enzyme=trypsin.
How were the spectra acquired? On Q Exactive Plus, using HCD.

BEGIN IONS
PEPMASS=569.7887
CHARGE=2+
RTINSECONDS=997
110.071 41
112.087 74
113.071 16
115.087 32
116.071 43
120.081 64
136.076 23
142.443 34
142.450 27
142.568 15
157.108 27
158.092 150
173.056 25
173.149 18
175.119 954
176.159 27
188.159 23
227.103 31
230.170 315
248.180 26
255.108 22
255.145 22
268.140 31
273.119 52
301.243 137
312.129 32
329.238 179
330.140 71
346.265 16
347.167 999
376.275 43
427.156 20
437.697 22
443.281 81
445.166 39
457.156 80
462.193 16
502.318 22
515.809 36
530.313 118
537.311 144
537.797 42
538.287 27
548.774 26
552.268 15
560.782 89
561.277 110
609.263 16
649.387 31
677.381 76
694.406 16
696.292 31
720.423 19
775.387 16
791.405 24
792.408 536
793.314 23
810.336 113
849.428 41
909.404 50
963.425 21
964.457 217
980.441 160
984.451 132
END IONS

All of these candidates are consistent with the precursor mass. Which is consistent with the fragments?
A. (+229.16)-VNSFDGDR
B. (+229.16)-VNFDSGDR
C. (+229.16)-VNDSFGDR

A fits best. Matched b and y ions stand at 13 for A, 9 for B and 9 for C.

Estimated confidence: confident
Explained peaks: 347.17 -> y3; 175.12 -> y1; 792.41 -> b5; 230.17 -> tag ion; 964.46 -> b7; 329.24 -> b1; 158.09 -> y1-NH3; 301.24 -> a1; 530.31 -> b3; 810.34 -> y7; 561.28 -> p-NH3^2; 560.78 -> p-H2O^2; 443.28 -> b2; 677.38 -> b4; 112.09 -> R-NH3 immonium; 330.14 -> y3-NH3; 120.08 -> F immonium; 273.12 -> y2-NH3; 849.43 -> b6; 445.17 -> y4-NH3; 649.39 -> a4; 696.29 -> y6; 157.11 -> y1-H2O; 173.06 -> internal DG; 793.31 -> y7-NH3; 502.32 -> a3; 462.19 -> y4; 775.39 -> b5-NH3; 609.26 -> y5